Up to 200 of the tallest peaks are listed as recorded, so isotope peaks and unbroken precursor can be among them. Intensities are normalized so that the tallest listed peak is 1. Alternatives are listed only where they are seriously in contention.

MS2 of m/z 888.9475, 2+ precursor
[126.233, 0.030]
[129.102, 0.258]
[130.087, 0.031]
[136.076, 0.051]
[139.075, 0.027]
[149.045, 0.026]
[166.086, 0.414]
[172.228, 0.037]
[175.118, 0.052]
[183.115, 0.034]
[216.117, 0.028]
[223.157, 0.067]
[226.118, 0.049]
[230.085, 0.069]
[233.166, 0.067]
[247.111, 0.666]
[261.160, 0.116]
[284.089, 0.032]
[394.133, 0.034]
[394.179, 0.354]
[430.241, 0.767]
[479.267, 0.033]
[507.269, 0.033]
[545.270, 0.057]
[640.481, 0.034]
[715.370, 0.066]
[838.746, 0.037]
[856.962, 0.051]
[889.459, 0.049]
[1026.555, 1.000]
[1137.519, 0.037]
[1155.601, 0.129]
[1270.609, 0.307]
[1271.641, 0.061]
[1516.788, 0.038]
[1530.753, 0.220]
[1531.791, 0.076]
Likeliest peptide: VM(ox)FLDEPTLGLDPASR
Confidence: confident
Error: +2.3 ppm
Explained intensity: 72%
Protein match: ABC efflux transporter, ATP-binding protein, Drug Exporter-1 (DrugE1) Family (NVIE_025090, A0A060HMQ6)
Protein positions: 154-169
Organism: Nitrososphaera viennensis
Measured neutral mass: 1775.880 Da
Order not fixed by the main ion series: V1-M2, P7-L9, G10-L11, P13-S15
Annotation: 175.118 -> y1, 183.115 -> b2-CH4SO, 233.166 -> FL-CO internal, 247.111 -> b2, 261.160 -> FL internal, 394.179 -> b3, 430.241 -> y4, 479.267 -> a4, 507.269 -> b4, 545.270 -> y5, 715.370 -> y7, 1026.555 -> y10, 1155.601 -> y11, 1270.609 -> y12, 1530.753 -> y14

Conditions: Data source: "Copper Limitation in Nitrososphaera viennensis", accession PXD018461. Sample origin: Nitrososphaera viennensis EN76. Sample conditions: strain: EN76; material: cells; treatment: copper limitation (TETA chelator); time: 13 days; extract: TRIzol protein extract. The peptides result from digestion with trypsin. Acquisition instrument: Q Exactive Plus. Fragments with a clear isotope pattern were recalculated as singly charged ions.